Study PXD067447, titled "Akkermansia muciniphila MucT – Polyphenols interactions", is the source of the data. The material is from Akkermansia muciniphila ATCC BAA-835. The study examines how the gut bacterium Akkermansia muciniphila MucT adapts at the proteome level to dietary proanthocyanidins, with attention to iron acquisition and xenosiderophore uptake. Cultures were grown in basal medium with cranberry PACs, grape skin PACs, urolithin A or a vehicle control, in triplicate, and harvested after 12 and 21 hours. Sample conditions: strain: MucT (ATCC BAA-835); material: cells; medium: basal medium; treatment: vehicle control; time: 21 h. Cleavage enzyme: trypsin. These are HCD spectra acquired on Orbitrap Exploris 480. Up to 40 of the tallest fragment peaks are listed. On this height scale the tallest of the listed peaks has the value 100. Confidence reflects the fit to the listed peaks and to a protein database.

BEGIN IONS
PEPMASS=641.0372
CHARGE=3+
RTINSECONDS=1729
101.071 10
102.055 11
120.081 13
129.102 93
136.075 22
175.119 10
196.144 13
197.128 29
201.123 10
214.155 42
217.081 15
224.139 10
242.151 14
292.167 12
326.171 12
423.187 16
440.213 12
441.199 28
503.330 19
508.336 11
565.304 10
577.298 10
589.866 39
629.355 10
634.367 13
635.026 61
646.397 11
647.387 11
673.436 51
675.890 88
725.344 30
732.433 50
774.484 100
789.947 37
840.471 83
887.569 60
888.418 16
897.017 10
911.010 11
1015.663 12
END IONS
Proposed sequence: QLTDIGDYKITGLSIRK
Confidence in the match: 0.90
Chemical formula: C85H145N23O27 | Monoisotopic mass: 1920.0680 Da | Precursor mass error: +11.3 ppm | Matched intensity: 87% | Bond coverage: 12 of 16 | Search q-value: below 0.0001 | Protein: DUF4340 domain-containing protein (Amuc_0006, B2UL64) | Protein's organism: Akkermansia muciniphila | Order not shown by the fragments: G12-L13, S14-K17
Peaks accounted for: 503.330 y4; 673.436 y6 +GL; 774.484 y7 +T; 887.569 y8 +I; 1015.663 y9 +K; 508.336 y9++; 589.866 y10++ +Y; 647.387 y11++ +D; 675.890 y12++ +G; 732.433 y13++ +I; 789.947 y14++ +D; 840.471 y15++ +T; 897.017 y16++ +L; 242.151 b2 +QL; 129.102 y1-H2O; 224.139 b2-H2O; 326.171 b3-NH3; 440.213 b4-H2O; 441.199 b4-NH3; 725.344 b7-H2O; 888.418 b8-H2O; 565.304 b10-H2O++; 101.071 a1; 214.155 a2; 635.026 parent-H2O+++; 201.123 int(LS); 217.081 int(TD); 292.167 int(YK); 136.075 imm Y